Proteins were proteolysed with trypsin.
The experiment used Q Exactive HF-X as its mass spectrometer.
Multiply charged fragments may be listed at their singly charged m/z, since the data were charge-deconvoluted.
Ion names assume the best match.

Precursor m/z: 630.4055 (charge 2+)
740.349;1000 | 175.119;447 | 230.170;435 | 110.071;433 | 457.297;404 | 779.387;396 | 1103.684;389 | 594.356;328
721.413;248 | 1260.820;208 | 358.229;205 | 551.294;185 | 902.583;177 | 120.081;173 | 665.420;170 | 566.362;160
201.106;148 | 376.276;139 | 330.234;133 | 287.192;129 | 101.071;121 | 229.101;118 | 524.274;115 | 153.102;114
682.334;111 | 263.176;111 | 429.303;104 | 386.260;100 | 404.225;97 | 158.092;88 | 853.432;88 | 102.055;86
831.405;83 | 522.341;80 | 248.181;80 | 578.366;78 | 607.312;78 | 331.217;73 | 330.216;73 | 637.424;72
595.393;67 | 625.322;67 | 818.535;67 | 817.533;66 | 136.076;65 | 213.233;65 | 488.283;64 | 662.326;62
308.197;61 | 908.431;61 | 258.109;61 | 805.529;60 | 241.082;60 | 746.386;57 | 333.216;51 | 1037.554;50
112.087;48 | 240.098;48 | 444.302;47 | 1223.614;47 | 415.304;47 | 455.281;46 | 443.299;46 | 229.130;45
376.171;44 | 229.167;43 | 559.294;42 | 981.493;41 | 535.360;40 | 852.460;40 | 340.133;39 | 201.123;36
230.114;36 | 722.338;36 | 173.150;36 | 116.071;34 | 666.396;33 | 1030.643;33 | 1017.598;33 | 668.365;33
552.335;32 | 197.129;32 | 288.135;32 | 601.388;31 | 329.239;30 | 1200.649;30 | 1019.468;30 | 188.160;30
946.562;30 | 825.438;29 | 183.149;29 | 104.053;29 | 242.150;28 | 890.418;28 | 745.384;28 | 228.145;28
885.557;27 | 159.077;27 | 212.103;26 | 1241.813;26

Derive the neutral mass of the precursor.
In daltons, 1258.796, from (m/z − 1.00728) × 2.

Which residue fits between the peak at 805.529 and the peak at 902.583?
They sit 97.054 apart, and that matches proline (P) (residue mass 97.053).

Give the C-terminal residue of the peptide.
R = arginine.

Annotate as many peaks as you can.
175.12 (y1) | 595.39 (y5) | 805.53 (y7) | 902.58 (y8) | 287.19 (b1) | 358.23 (b2) | 455.28 (b3) | 552.34 (b4) | 665.42 (b5) | 158.09 (y1-NH3) | 578.37 (y5-NH3) | 885.56 (y8-NH3) | 330.23 (a2) | 637.42 (a5) | 112.09 (R-NH3 immonium) | 230.17 (intact tag)

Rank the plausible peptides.
[+229.1629]-GAPPLPPILR, firm

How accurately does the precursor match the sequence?
Calc. m/z 630.4055, error 0.0 ppm.

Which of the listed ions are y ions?
y1, y5, y7 and y8.

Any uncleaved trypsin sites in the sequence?
Missed sites: 0.